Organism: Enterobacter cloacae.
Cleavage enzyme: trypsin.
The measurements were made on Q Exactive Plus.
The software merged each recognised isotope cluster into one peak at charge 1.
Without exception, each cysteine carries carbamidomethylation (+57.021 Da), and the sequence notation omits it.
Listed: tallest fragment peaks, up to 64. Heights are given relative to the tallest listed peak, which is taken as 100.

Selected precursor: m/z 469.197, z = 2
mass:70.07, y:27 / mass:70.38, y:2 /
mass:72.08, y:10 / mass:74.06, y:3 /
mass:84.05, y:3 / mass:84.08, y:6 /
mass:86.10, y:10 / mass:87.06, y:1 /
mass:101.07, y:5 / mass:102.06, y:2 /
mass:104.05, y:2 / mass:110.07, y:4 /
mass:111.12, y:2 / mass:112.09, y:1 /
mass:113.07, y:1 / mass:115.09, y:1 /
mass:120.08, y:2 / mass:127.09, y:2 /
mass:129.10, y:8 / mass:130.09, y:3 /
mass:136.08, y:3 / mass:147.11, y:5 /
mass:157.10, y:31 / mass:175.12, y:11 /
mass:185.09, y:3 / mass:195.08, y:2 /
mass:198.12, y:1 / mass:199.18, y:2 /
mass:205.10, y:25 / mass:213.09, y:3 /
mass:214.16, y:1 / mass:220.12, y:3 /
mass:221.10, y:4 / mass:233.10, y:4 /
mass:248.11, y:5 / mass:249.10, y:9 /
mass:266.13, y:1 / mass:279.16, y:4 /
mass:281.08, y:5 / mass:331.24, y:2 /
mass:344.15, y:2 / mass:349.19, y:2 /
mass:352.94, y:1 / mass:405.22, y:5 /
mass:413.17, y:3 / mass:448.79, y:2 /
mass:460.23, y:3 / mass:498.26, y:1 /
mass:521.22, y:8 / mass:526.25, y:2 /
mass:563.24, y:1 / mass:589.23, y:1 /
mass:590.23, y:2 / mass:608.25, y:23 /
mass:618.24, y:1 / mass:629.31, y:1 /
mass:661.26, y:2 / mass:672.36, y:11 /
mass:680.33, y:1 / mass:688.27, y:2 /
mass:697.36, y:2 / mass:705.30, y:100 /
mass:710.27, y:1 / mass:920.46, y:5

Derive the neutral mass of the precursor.
936.379 Da. Working: subtract the proton mass 1.00728 from the m/z, then multiply by 2.

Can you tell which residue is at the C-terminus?
Arginine, i.e. R.

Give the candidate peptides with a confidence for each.
TMPSGCER
Certainty: 98%
Lower-ranked matches: none

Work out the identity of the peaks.
imm P at 70.07, a1 at 74.06, imm E-H2O at 84.05, imm E at 102.06, imm M at 104.05, imm R-NH3 at 112.09, int PS-CO at 157.10, y1 at 175.12, int PS at 185.09, a2 at 205.10, b2 at 233.10, y6-H2O++ at 344.15, y4 at 521.22, y5-H2O at 590.23, y5 at 608.25, y6-NH3 at 688.27, y6 at 705.30

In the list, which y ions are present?
y1, y4, y5 and y6.

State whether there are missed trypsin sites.
Zero.

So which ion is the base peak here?
The ion y6 gives the peak at m/z 705.30; it corresponds to the last 6 residues (PSGCER), charge 1+.